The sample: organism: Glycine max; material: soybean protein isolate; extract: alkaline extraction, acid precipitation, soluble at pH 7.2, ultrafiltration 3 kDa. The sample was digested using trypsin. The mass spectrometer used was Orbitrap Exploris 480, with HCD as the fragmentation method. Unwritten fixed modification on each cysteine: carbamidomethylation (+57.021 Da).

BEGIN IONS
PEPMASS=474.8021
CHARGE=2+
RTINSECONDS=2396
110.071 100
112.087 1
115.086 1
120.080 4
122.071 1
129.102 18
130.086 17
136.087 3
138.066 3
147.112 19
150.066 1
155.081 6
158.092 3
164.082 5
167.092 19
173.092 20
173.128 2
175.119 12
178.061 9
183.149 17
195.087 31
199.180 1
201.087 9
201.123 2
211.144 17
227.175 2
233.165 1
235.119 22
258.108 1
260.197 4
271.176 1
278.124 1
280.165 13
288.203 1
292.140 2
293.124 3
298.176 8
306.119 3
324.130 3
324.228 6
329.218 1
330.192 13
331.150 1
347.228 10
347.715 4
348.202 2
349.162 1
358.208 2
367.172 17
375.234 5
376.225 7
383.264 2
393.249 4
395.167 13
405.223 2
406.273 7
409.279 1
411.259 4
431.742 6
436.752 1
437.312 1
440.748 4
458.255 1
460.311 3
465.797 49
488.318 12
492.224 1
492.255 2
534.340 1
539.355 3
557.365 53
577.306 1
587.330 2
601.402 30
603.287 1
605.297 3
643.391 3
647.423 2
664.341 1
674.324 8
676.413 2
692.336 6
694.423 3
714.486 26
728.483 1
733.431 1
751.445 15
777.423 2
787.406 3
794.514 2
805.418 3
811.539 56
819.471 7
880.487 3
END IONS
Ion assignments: 175.119 y1 +R, 288.203 y2 +I, 375.234 y3 +S, 488.318 y4 +I, 601.402 y5 +I, 714.486 y6 +L, 811.539 y7 +P, 406.273 y7++, 235.119 b2 +HP, 348.202 b3 +L, 158.092 y1-NH3, 271.176 y2-NH3, 358.208 y3-NH3, 794.514 y7-NH3, 330.192 b3-H2O, 643.391 b6-H2O, 465.797 p-H2O++, 173.128 int(IS-CO), 183.149 int(PL-CO), 199.180 int(LI-CO), 201.123 int(IS), 211.144 int(PL), 227.175 int(LI), 324.228 int(PLI), 437.312 int(PLII), 110.071 H immonium, 112.087 R-NH3 immonium
Peptide call: HPLIISIR (confident, 99%)
Error: -2.1 ppm
Intensity explained: 49%
Bond coverage: 7 of 7
Precursor neutral mass: 947.590 Da
Order taken from the database: none